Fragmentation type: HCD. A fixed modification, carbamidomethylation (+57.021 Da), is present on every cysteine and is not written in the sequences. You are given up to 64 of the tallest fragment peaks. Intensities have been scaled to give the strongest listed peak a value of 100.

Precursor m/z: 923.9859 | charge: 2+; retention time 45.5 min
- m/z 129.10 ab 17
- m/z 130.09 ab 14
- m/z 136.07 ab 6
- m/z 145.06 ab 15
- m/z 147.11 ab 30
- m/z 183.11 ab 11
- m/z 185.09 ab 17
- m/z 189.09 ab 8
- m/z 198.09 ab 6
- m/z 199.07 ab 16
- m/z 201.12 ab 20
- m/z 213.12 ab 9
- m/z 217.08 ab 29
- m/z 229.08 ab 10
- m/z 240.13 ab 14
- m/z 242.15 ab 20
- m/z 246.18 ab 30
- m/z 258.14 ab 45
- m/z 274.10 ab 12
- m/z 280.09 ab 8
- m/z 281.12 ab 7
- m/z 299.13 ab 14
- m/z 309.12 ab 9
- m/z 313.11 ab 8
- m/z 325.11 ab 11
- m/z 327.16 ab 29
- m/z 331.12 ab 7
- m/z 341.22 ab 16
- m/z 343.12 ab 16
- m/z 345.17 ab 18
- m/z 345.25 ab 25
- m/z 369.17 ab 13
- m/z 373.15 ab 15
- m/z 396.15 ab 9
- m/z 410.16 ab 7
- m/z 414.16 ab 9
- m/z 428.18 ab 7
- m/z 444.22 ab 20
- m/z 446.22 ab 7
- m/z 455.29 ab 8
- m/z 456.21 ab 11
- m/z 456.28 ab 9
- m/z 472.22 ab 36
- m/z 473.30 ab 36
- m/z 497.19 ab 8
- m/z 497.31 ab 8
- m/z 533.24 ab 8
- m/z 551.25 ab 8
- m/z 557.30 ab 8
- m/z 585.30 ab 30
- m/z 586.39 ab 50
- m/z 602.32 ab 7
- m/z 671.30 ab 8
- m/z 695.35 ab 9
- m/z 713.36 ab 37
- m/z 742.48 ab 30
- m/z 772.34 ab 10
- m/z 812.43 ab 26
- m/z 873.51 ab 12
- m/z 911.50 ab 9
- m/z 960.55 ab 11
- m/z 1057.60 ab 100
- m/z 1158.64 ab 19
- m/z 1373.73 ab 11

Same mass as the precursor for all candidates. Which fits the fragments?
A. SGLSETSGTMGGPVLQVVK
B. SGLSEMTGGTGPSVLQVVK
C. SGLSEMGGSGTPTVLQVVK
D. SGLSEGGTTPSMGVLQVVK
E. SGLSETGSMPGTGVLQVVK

Final answer: D, SGLSEGGTTPSMGVLQVVK. How many b and y ions does each candidate match? 9 for A, 9 for B, 9 for C, 14 for D and 10 for E.

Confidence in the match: near certain
Marked peaks:
129.10 y1-H2O
130.09 y1-NH3
145.06 b2
147.11 y1
183.11 int LS-H2O
185.09 int PS
189.09 int SE-CO
199.07 int SE-H2O
201.12 int LS
217.08 int SE
240.13 b3-H2O
242.15 int LQ
246.18 y2
258.14 b3
274.10 int SEG
327.16 b4-H2O
331.12 int SEGG
341.22 int VLQ
345.17 b4
345.25 y3
373.15 int PSMG
455.29 y4-H2O
456.21 b5-H2O
456.28 y4-NH3
472.22 int PSMGV
473.30 y4
585.30 int PSMGVL
586.39 y5
671.30 b8-H2O
742.48 y7
772.34 b9-H2O
873.51 y8
960.55 y9
1057.60 y10
1158.64 y11
1373.73 y14